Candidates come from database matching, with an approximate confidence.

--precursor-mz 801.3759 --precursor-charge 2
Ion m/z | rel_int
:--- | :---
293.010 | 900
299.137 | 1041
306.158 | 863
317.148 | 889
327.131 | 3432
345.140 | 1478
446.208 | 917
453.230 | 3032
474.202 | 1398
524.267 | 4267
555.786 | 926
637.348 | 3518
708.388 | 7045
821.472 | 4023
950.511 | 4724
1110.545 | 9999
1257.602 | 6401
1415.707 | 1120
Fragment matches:
y2	306.158
a4	317.148
b4-H2O	327.131
b4	345.140
y3	453.230
b5-H2O	474.202
y4	524.267
y9 2+	555.786
y5	637.348
y6	708.388
y7	821.472
y8	950.511
y9	1110.545
y10	1257.602
y12	1415.707
Top candidate: DAGTFC(cam)EIALAFMR
ID confidence: near certain, 99%
Modified residues: carbamidomethylation on C6 | Precursor mass error: -0.3 ppm | Share of listed intensity explained: 95% | Bonds covered: 10 of 13 | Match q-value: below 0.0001 | Protein match: TPR domain protein (MXAN_1948, Q1DAY7) | Observed mass: 1600.737 Da | Order not shown by the fragments: D1-A2, G3-T4, M13-R14

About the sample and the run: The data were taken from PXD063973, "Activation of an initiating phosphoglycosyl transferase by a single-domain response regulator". This sample is of Myxococcus xanthus DK 1622 origin. Recorded for this sample: strain: DK1622 background; material: cells. Proteins were subjected to digestion with trypsin. MS2 spectra: HCD, acquired on Orbitrap Exploris 480.